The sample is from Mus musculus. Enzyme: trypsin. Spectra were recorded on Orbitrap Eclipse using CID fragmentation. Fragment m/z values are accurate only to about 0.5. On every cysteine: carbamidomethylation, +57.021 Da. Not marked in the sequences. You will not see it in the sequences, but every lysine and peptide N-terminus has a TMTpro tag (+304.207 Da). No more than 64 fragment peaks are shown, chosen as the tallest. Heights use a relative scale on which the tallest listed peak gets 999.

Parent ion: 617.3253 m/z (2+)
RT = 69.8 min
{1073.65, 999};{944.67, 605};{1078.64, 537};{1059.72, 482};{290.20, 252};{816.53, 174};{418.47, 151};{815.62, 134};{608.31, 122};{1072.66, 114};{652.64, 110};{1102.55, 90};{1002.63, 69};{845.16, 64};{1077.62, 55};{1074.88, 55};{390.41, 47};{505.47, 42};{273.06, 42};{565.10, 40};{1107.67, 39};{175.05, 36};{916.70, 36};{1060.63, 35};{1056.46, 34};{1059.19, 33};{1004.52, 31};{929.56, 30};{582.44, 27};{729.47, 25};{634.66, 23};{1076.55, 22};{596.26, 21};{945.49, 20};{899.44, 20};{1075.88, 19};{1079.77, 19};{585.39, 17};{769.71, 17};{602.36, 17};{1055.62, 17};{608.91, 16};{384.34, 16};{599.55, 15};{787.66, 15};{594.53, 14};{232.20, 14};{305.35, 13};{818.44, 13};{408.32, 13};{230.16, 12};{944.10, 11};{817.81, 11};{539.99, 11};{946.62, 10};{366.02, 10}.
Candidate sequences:
* ISFYEDR - 99%
Mods: only the fixed ones; Calculated mass: 1232.6362 Da; Error: -0.1 ppm; Matched intensity: 46%; Backbone bonds with an ion: 6 of 6; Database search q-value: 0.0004; Protein: Gamma-crystallin S (Crygs, O35486); Protein's organism: Mus musculus; Neutral mass: 1232.636 Da
Ion assignments: {"290.20": "y2", "582.44": "y4", "729.47": "y5", "816.53": "y6", "418.47": "b1", "505.47": "b2", "652.64": "b3", "815.62": "b4", "944.67": "b5", "1059.72": "b6", "634.66": "b3-18", "390.41": "a1", "916.70": "a5", "608.31": "prec-18^2", "945.49": "b5 M+1", "1060.63": "b6 M+1"}